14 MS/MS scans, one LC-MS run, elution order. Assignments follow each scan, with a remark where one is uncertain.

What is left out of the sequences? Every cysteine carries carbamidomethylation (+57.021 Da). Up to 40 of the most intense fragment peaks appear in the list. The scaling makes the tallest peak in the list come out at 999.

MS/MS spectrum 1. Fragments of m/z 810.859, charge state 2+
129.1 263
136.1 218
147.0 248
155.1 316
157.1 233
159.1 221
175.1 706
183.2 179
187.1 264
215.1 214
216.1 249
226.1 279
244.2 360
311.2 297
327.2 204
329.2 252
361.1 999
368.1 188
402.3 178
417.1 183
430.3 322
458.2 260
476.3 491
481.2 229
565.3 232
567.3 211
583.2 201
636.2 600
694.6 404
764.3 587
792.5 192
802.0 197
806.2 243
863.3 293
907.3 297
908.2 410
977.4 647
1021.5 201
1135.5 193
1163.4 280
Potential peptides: {"LTNEWNVQCN[+0.9840]GER": "99%"}
Chemical formula: C66H101N21O25S
Assignments: 361.1 (y3) | 175.1 (y1) | 977.4 (y8) | 636.2 (y5) | 764.3 (y6) | 476.3 (y4) | 430.3 (a4) | 311.2 (b3-H2O) | 863.3 (y7) | 1163.4 (y9) | 187.1 (a2) | 458.2 (b4) | 329.2 (b3) | 157.1 (y1-H2O) | 159.1 (Imm-W) | 215.1 (b2) | 802.0 (parent-H2O++)

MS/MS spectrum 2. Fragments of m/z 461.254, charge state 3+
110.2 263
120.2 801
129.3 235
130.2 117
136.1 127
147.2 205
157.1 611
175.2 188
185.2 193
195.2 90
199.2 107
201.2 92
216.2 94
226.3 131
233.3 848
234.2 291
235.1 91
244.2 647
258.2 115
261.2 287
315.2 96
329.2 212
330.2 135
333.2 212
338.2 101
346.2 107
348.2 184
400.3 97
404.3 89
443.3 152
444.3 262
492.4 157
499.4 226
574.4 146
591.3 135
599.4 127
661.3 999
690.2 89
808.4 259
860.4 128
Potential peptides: {"ALAEHGIVFGE[+14.0157]PK": "90%"}
Chemical formula: C64H100N16O18
Assignments: 120.2 (Imm-F) | 244.2 (y2) | 157.1 (a2) | 110.2 (Imm-H) | 444.3 (y4) | 499.4 (y9++) | 147.2 (y1) | 185.2 (b2) | 574.4 (y5-NH3) | 591.3 (y5) | 860.4 (y8) | 599.4 (y11++)

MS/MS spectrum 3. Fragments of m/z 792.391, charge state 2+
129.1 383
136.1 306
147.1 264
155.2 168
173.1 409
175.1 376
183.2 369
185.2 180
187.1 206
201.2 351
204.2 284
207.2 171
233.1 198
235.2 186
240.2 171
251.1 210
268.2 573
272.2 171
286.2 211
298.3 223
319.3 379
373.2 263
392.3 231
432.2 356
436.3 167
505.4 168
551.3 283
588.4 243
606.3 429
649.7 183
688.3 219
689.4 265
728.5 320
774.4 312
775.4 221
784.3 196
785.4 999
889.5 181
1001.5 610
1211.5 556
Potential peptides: {"ATISPISEPHDAW[+31.9898]K": "90%"}
Chemical formula: C70H106N18O24
Assignments: 785.4 (y6) | 1001.5 (y8) | 268.2 (b3-H2O) | 1211.5 (y10) | 606.3 (y10++) | 173.1 (b2) | 129.1 (y1-H2O) | 551.3 (y4) | 147.1 (y1) | 373.2 (b4) | 688.3 (y5) | 286.2 (b3) | 649.7 (y11++) | 155.2 (b2-H2O) | 436.3 (y3)

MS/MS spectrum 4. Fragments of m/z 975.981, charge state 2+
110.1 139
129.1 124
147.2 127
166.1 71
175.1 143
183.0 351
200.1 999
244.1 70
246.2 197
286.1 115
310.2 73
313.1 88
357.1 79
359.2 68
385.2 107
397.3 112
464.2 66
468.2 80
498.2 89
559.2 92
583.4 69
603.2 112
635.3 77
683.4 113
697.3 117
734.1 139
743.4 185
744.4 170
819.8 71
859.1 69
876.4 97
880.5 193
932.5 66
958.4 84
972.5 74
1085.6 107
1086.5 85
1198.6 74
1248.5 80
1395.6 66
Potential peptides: {"AQLGDAFN[-17.0265]GTIHCSHIVK": "70%", "other": "30%"}
Assignments: 200.1 (b2) | 183.0 (b2-NH3) | 246.2 (y2) | 880.5 (y7) | 743.4 (y6) | 734.1 (y13++) | 110.1 (Imm-H) | 147.2 (y1) | 129.1 (y1-H2O) | 876.4 (y16++) | 313.1 (b3) | 958.4 (b10) | 468.2 (b5-NH3) | 1248.5 (y11) | 819.8 (y15++) | 583.4 (y5) | 359.2 (y3) | 1395.6 (y12)

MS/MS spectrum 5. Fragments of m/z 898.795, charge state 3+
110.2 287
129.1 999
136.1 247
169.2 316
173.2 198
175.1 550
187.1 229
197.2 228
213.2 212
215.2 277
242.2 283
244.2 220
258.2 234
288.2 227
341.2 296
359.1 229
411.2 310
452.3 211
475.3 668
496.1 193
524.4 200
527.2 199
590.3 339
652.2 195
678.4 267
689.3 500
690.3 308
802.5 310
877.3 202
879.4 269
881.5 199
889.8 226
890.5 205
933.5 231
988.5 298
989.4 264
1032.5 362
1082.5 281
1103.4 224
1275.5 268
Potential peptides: {"KLPPDTPVAAQTSIGDN[+0.9840]GEIVDSNVR": "85%", "other": "15%"}
Chemical formula: C114H188N32O43
Assignments: 475.3 (y4) | 175.1 (y1) | 689.3 (y6) | 590.3 (y5) | 802.5 (y7) | 988.5 (y9) | 242.2 (b2) | 879.4 (y17-H2O++) | 1275.5 (y12) | 1103.4 (y10) | 652.2 (b6) | 496.1 (b10++)

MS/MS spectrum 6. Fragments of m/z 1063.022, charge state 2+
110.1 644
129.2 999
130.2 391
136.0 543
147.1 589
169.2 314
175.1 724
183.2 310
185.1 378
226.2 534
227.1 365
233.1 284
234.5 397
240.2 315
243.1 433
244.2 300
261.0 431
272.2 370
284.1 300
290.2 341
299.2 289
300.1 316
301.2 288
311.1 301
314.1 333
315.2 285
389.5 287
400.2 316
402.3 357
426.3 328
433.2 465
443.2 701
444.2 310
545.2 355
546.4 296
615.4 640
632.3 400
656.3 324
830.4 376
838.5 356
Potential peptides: {"KNALIDYDTLPYGDQVGNQ picked at isotope +1": "50%", "other": "50%"}
Assignments: 147.1 (y1) | 136.0 (Imm-Y) | 243.1 (b2) | 261.0 (y2) | 545.2 (y5) | 314.1 (b3) | 300.1 (y3-H2O)

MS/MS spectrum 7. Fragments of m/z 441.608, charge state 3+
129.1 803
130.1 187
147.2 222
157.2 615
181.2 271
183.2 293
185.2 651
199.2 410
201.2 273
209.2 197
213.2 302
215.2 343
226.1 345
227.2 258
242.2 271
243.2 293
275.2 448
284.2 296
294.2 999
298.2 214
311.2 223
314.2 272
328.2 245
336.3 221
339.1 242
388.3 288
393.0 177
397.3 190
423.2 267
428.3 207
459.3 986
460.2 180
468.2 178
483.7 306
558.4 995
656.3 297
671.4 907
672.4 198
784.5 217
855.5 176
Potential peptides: {"[-18.0106]-ENLEALLVALKK": "65%", "other": "35%"}
Assignments: 558.4 (y5) | 459.3 (y4) | 671.4 (y6) | 129.1 (y1-H2O) | 275.2 (y2) | 226.1 (b2) | 388.3 (y3) | 339.1 (b3) | 311.2 (a3) | 147.2 (y1) | 336.3 (y6++) | 784.5 (y7) | 428.3 (y8++) | 672.4 (y6 M+1) | 460.2 (y4 M+1) | 468.2 (b4) | 393.0 (y7++) | 855.5 (y8)

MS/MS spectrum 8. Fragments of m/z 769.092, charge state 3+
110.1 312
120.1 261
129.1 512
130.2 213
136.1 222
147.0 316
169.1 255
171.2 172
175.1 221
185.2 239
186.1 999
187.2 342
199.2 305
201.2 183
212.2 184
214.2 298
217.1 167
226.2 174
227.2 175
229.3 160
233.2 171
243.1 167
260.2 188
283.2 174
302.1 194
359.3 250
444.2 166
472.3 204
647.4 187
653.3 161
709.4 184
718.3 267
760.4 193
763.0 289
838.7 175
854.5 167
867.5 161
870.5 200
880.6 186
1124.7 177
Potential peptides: {"NVDDALKNPNVTSVEHVIVLK picked at isotope +1": "99%"}
Chemical formula: C101H170N28O33
Assignments: 186.1 (a2) | 129.1 (y1-H2O) | 147.0 (y1) | 110.1 (Imm-H) | 214.2 (b2) | 763.0 (parent-H2O+++) | 718.3 (y13++) | 359.3 (y3) | 472.3 (y4) | 870.5 (b8) | 260.2 (y2) | 1124.7 (y10) | 243.1 (y2-NH3) | 444.2 (b4) | 867.5 (b16++)

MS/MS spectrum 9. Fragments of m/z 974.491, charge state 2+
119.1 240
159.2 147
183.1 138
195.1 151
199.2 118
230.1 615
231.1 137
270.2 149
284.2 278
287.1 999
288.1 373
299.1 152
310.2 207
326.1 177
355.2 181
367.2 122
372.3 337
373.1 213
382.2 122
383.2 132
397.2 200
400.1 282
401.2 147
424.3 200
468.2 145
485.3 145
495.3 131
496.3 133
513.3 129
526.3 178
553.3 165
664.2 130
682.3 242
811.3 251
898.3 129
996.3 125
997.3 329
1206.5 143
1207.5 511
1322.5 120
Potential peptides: {"TQGLLLDPIWEQ[+0.9840]ENYK": "95%"}
Chemical formula: C89H134N20O29
Assignments: 287.1 (b3) | 230.1 (b2) | 1207.5 (y9) | 372.3 (a4) | 997.3 (y7) | 400.1 (b4) | 811.3 (y6) | 682.3 (y5) | 310.2 (y2) | 424.3 (y3) | 553.3 (y4) | 270.2 (b3-NH3) | 159.2 (Imm-W) | 485.3 (a5) | 496.3 (b5-NH3) | 383.2 (b4-NH3) | 495.3 (b5-H2O) | 664.2 (y5-H2O) | 513.3 (b5) | 382.2 (b4-H2O) | 1322.5 (y10)

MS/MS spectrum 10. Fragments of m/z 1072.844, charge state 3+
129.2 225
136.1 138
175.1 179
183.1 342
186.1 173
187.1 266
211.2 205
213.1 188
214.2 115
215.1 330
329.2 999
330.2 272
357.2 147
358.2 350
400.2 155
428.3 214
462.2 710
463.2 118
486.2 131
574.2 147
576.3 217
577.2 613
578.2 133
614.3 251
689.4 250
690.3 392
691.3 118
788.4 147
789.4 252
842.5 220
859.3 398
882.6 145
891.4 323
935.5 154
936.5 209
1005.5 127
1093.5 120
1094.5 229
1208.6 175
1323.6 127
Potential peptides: {"DIKEQEVYMGEIPLM[+15.9949]TDNGTFVIN[+0.9840]GTER": "85%", "other": "15%"}
Chemical formula: C138H218N34O50S2
Assignments: 329.2 (a3) | 462.2 (y4) | 577.2 (y5) | 690.3 (y6) | 891.4 (y16++) | 789.4 (y7) | 614.3 (b5) | 1094.5 (y10) | 842.5 (b7) | 936.5 (y8) | 211.2 (b2-H2O) | 175.1 (y1) | 1208.6 (y11) | 357.2 (b3) | 882.6 (y16-H2O++) | 136.1 (Imm-Y) | 578.2 (y5 M+1) | 486.2 (b4) | 1005.5 (b8) | 1323.6 (y12) | 463.2 (y4 M+1) | 691.3 (y6 M+1)

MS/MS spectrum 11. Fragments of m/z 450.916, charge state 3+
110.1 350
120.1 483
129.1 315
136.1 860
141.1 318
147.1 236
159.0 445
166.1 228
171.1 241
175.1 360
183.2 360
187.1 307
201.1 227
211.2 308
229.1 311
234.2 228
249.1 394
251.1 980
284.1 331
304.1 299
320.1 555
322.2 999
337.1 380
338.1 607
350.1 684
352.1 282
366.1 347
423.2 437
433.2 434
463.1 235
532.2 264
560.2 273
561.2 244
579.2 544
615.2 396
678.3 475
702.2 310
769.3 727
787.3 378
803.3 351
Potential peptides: {"GEYLPLVELW[+3.9949]K": "90%"}
Chemical formula: C65H99N13O18
Assignments: 322.2 (a3) | 136.1 (Imm-Y) | 350.1 (b3) | 579.2 (y4) | 678.3 (y5) | 159.0 (a2) | 337.1 (y2) | 129.1 (y1-H2O) | 187.1 (b2) | 560.2 (b5) | 147.1 (y1) | 463.1 (b4)

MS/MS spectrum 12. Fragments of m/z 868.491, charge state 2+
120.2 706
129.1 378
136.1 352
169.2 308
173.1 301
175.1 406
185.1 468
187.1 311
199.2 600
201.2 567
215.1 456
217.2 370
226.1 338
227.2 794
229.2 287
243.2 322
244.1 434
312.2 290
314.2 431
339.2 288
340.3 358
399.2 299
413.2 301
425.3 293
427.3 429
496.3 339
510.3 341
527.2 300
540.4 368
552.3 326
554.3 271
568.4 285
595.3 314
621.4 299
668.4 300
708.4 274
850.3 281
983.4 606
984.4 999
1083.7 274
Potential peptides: {"LILAEIVPAFTGFSEK picked at isotope +1": "90%"}
Chemical formula: C83H131N17O23
Assignments: 227.2 (b2) | 120.2 (Imm-F) | 983.4 (y9) | 199.2 (a2) | 129.1 (y1-H2O) | 540.4 (b5) | 340.3 (b3) | 510.3 (y4) | 668.4 (y6) | 312.2 (a3)

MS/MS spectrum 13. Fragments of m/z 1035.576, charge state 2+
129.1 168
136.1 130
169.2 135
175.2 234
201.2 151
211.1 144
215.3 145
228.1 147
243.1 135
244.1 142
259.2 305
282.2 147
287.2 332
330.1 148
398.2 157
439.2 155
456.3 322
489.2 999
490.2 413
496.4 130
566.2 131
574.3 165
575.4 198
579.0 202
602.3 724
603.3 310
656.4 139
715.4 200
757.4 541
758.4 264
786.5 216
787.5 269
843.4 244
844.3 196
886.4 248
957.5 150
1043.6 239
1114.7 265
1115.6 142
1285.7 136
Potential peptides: {"[+26.0157]-IFSDLLAGLASAQPGFPLAR": "90%"}
Assignments: 489.2 (b4) | 602.3 (b5) | 757.4 (y7) | 490.2 (b4 M+1) | 287.2 (b2) | 456.3 (y4) | 259.2 (a2) | 1114.7 (y11 or b11) | 758.4 (y7 M+1) | 843.4 (b8) | 1043.6 (y10) | 175.2 (y1) | 786.5 (b7) | 715.4 (b6) | 574.3 (a5) | 439.2 (y4-NH3) | 228.1 (y2-H2O) | 1285.7 (a13)

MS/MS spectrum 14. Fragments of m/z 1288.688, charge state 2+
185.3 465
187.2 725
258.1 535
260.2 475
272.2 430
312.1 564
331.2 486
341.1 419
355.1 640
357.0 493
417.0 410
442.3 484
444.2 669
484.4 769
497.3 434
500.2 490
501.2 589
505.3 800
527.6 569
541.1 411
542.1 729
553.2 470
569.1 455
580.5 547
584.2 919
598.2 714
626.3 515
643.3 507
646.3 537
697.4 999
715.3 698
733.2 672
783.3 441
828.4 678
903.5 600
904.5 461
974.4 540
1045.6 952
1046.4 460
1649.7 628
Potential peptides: {"TLDGVTGALVN[+0.9840]GNFAVAAGLDLSSAIK picked at isotope +1": "75%", "TLDGVTGALVNGN[+0.9840]FAVAAGLDLSSAIK picked at isotope +1": "15%"}
Assignments for the leading candidate: 697.4 (b8-H2O) | 1045.6 (y11) | 505.3 (y5) | 187.2 (a2) | 715.3 (b8) | 828.4 (b9) | 733.2 (y7) | 903.5 (y9) | 312.1 (b3-H2O) | 974.4 (y10) | 626.3 (b7-H2O) | 331.2 (y3) | 260.2 (y2) | 1046.4 (y11 M+1)

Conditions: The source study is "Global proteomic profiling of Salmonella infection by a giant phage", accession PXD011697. Material from Salmonella phage SPN3US was analysed. Conditions of this sample: material: cells; medium: M9CA medium with glucose. Proteins were proteolysed with trypsin. Data acquired on Orbitrap Fusion Lumos. Fragments were measured at unit resolution, so match them within 0.5 m/z.